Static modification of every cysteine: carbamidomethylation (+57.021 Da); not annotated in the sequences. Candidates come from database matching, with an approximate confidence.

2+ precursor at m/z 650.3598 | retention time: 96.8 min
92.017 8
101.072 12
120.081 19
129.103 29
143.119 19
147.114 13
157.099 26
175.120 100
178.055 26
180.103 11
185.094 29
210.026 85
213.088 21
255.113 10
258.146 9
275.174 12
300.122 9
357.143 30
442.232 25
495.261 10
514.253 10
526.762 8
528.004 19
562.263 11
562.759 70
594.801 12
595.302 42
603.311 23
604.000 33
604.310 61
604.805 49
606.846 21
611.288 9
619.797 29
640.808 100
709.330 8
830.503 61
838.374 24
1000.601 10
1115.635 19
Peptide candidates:
1. SPDGISIELLQK, unlikely
2. SPDGISIEILQK, unlikely
3. SPDGISIELIQK, unlikely
Leucine and isoleucine cannot be told apart here.
Interpreted peaks, taking the likeliest candidate: y1 = 147.11 | y2 = 275.17 | y7 = 830.50 | y9 = 1000.60 | y10 = 1115.64 | y11 2+ = 606.85 | b2 = 185.09 | b3 = 300.12 | b4 = 357.14 | y1-H2O = 129.10 | y2-NH3 = 258.15 | a2 = 157.10 | immonium Q = 101.07

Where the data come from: The peptides come from proteins digested with trypsin. MS used: Q Exactive.